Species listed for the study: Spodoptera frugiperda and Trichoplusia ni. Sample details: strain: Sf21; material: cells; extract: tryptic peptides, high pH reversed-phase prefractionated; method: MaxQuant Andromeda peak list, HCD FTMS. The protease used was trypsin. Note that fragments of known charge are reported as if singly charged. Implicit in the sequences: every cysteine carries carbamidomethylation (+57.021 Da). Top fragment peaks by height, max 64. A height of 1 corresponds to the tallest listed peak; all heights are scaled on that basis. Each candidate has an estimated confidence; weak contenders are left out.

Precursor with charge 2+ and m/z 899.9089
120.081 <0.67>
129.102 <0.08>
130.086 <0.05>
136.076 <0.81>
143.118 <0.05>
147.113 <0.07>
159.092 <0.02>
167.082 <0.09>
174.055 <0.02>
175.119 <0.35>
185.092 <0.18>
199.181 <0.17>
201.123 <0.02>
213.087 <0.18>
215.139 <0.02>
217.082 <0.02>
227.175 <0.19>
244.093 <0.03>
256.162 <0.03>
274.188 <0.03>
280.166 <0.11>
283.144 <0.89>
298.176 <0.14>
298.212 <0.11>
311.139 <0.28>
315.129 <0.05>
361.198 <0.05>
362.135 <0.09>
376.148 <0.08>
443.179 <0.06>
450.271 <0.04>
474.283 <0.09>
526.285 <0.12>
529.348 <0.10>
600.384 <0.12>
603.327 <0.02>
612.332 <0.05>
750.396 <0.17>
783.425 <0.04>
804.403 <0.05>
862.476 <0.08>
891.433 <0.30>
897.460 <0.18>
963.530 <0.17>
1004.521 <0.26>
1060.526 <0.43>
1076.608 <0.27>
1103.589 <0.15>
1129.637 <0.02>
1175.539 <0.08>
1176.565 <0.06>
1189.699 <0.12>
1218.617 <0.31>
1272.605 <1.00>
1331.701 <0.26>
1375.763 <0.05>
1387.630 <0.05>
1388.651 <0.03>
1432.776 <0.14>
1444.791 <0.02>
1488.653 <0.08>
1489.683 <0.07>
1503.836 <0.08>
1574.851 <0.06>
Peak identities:
| m/z | ion |
|---|---|
| 175.119 | y1 |
| 361.198 | y2 |
| 474.283 | y3 |
| 603.327 | y4 |
| 750.396 | y5 |
| 897.460 | y6 |
| 1060.526 | y7 |
| 1272.605 | y9 |
| 1387.630 | y10 |
| 311.139 | b2 |
| 283.144 | a2 |
| 185.092 | internal-DP-CO |
| 213.087 | internal-DP |
| 217.082 | internal-TD |
| 376.148 | internal-PDY |
| 120.081 | immonium F |
| 136.076 | immonium Y |
| 159.092 | immonium W |
Proposed peptide: FYTDPDYFFELWR - 99%
Modifications: none
Theoretical neutral mass: 1797.8039 Da
Explained intensity: 55%
Cleavages seen: 10 of 12
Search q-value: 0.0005
Precursor neutral mass: 1797.803 Da
Order taken from the database: F1-Y2, P5-D6